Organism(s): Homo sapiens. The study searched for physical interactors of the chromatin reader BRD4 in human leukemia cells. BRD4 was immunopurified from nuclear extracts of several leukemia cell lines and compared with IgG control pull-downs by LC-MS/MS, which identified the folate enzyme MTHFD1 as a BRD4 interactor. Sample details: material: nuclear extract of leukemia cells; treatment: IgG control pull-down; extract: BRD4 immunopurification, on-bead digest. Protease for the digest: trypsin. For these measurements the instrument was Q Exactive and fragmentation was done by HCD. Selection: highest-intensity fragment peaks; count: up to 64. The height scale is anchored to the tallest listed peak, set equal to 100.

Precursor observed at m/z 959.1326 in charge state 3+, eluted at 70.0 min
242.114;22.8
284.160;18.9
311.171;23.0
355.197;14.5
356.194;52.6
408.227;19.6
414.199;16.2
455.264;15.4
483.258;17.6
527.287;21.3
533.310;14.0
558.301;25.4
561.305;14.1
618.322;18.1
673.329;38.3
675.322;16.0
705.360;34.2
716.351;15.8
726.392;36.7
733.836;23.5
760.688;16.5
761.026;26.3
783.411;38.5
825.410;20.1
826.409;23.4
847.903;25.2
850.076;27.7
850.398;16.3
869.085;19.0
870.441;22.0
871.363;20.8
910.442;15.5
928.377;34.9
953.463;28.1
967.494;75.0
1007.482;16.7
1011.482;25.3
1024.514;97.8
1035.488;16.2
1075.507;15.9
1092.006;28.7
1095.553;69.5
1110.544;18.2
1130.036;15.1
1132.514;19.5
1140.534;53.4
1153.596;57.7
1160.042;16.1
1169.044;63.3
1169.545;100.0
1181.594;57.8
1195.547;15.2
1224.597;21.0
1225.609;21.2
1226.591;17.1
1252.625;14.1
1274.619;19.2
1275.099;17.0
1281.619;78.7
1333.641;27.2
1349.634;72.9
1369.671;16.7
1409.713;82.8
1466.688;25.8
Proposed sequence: no peptide assigned
Observed mass: 2874.376 Da